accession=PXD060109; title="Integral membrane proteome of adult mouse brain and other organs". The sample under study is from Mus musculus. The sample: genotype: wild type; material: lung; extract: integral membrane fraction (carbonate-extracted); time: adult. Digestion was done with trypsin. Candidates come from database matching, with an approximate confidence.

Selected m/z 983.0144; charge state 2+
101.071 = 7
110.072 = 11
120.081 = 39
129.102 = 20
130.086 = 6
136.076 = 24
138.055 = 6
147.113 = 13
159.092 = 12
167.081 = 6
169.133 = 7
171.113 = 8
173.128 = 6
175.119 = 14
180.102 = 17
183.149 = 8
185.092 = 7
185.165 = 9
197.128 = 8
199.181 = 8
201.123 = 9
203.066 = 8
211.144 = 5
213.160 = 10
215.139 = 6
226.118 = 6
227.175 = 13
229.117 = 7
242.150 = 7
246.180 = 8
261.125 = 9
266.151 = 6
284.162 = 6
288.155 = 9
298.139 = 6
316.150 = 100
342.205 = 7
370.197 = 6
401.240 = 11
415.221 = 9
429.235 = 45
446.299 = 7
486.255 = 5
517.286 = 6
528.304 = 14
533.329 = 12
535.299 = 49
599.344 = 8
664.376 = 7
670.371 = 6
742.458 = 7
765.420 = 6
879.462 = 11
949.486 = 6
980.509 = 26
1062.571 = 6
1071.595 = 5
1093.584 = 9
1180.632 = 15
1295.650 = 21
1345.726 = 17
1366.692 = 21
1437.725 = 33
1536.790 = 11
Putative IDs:
1. SDLLVAADSITNTMSSLVK (high, 99%)
Mods: none
Monoisotopic mass: 1964.0136 Da
Precursor mass error: +0.3 ppm
Share of listed intensity explained: 63%
Source protein: Dystrobrevin alpha (Dtna, Q9D2N4)
Protein positions: 619-637
Organism: Mus musculus
Fragment ions: y1+ 147.113, y2+ 246.180, y4+ 446.299, y5+ 533.329, y6+ 664.376, y7+ 765.420, y8+ 879.462, y9+ 980.509, y10+ 1093.584, y11+ 1180.632, y12+ 1295.650, y13+ 1366.692, y14+ 1437.725, y15+ 1536.790, b2+ 203.066, b3+ 316.150, b4+ 429.235, b5+ 528.304, b6+ 599.344, b7+ 670.371, y1-H2O+ 129.102, y1-NH3+ 130.086, b3-H2O+ 298.139, a3+ 288.155, a4+ 401.240, internal VA 171.113, internal SI-CO 173.128, internal LV-CO 185.165, internal IT-H2O 197.128, internal LL-CO 199.181, internal SI 201.123, internal LV 213.160, internal IT 215.139, internal LL 227.175, internal DL 229.117, internal VAA 242.150, internal DLL 342.205